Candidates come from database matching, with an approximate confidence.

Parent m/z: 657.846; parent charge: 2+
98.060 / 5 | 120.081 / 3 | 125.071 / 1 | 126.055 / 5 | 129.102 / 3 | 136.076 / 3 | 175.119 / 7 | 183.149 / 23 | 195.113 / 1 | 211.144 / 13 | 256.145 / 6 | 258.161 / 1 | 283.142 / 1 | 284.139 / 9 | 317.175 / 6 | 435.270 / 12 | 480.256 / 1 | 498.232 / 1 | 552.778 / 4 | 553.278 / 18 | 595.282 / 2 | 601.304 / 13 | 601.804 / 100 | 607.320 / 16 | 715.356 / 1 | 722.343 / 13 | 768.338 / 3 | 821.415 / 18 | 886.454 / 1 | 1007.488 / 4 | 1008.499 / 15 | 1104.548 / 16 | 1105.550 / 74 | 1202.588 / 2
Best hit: IPPWVDGDFLR (prob. 99%)
Monoisotopic mass: 1313.6768 Da | Share of listed intensity explained: 36% | Bonds covered: 8 of 10 | Residues the ladder does not order: G7-D8, F9-L10
Interpreted peaks:
- 175.12: y1
- 435.27: y3
- 607.32: y5
- 722.34: y6
- 821.42: y7
- 1007.49: y8
- 1104.55: y9
- 552.78: y9++
- 601.30: y10++
- 211.14: b2
- 183.15: a2
- 498.23: internal PWVD
- 120.08: imm(F)

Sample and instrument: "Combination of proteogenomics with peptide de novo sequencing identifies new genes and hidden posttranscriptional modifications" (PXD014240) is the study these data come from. The sample analysed here came from Sordaria macrospora. Experimental condition: strain: R19027 (wild type); genotype: wild type; genome: PRJNA391581; material: mycelium; time: 7 days; medium: BMM liquid medium; method: trypsin digestion, pH 8. The proteins had been digested by trypsin.